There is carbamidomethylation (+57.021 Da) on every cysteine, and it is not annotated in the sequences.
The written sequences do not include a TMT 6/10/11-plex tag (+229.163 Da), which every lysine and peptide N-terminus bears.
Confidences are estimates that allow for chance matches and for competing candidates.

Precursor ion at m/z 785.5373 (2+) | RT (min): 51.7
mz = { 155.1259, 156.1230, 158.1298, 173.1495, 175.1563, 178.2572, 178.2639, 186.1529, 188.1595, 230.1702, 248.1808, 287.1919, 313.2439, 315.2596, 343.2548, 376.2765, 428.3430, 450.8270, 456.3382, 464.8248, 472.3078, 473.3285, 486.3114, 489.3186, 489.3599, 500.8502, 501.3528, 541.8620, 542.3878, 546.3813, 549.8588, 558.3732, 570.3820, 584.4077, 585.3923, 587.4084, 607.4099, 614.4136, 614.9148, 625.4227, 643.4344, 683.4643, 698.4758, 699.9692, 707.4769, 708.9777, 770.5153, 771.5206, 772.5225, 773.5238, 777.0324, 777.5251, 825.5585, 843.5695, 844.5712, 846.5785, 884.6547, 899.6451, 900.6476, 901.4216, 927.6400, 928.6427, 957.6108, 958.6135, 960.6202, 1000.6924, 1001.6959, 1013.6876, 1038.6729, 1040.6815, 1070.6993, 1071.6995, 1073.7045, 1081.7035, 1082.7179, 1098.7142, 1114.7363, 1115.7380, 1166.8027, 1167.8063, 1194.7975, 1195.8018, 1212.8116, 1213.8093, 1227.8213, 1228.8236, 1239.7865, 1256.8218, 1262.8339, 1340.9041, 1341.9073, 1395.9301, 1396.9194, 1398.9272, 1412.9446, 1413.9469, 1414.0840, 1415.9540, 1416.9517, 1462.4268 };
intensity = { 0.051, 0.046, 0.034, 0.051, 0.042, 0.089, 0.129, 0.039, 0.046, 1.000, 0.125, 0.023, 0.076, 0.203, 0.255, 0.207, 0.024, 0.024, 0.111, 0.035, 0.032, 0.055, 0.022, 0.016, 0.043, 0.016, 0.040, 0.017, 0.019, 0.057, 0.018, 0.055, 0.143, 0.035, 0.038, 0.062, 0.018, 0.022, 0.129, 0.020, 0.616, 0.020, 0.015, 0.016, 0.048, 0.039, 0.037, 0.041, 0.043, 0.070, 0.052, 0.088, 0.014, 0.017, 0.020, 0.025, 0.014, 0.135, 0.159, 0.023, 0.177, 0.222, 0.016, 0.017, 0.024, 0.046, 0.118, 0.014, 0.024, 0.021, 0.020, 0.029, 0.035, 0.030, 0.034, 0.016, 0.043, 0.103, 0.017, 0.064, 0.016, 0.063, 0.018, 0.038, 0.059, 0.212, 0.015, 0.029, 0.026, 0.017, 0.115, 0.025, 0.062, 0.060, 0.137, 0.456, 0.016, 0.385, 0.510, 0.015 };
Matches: {"ILNKPGLK": "fair, 70%", "LLNKPGLK": "speculative, 30%"}
Neutral mass: 1569.060 Da
Matched peaks (first sequence): 230.1702 [tag ion], 315.2596 [a1], 343.2548 [b1], 376.2765 [y1], 428.3430 [a2], 456.3382 [b2], 489.3599 [y2], 500.8502 [y5^2], 542.3878 [a3], 546.3813 [y3], 570.3820 [b3], 585.3923 [internal LNK], 614.4136 [y7^2], 625.4227 [y4-H2O], 643.4344 [y4], 899.6451 [a4], 927.6400 [b4], 1000.6924 [y5], 1114.7363 [y6], 1166.8027 [a7], 1194.7975 [b7], 1227.8213 [y7]

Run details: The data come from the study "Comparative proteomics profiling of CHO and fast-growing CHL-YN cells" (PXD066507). Organism: Cricetulus griseus. Experimental condition: tmt channels: CHO-K1-IgG cells, CHL-YN-IgG cells, lung tissue (triplicates); fraction: 23. Peptides were produced with trypsin as the protease. Data were collected with HCD fragmentation on Orbitrap Fusion Lumos.